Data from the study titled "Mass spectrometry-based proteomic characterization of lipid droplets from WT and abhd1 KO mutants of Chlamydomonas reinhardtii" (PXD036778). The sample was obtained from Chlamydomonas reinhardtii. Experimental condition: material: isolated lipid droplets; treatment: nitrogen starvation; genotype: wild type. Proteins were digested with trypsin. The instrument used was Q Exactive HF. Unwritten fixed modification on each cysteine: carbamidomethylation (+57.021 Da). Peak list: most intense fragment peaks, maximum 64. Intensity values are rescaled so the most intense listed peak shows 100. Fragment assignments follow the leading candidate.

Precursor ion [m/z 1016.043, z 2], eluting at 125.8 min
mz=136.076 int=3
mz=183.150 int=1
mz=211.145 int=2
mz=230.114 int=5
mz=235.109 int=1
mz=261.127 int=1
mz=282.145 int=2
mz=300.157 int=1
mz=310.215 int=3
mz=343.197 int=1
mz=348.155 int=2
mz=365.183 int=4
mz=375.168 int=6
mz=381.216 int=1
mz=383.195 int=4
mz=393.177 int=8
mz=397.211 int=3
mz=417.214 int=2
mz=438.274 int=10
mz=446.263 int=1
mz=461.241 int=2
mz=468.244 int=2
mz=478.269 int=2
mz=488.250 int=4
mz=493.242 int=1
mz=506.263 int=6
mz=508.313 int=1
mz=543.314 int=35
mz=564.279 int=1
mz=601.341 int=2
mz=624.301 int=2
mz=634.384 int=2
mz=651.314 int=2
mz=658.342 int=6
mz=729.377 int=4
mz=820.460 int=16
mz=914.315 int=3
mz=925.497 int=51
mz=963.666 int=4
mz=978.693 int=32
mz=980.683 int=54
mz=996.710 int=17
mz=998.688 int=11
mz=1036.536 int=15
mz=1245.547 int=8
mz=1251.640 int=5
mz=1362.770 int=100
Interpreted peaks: 446.263 [y4], 543.314 [y5], 658.342 [y6], 729.377 [y7], 925.497 [y9], 1362.770 [y13], 230.114 [b3], 393.177 [b4], 506.263 [b5], 1036.536 [y10-17], 375.168 [b4-18], 488.250 [b5-18], 651.314 [b6-18], 365.183 [a4], 478.269 [a5], 183.150 [int PL-28], 211.145 [int PL], 235.109 [int AY], 300.157 [int ALD], 310.215 [int PLV], 383.195 [int PVAD], 397.211 [int DPAL], 438.274 [int PLVQ], 136.076 [imm Y]
Call: SAAYLYPLVQPVADPALDK
Certainty: 0.99
Not ruled out: none in contention
Calculated monoisotopic mass: 2030.0724 Da
Bond coverage: 9 of 18
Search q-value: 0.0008
Source protein: Uncharacterized protein (CHLRE_09g405500v5, A0A2K3DF70)
Taxon: Chlamydomonas reinhardtii
Neutral mass: 2030.071 Da
Specificity: one end was not made by the enzyme
Residues the ladder does not order: S1-A3, P7-Q10, P11-V12, A16-K19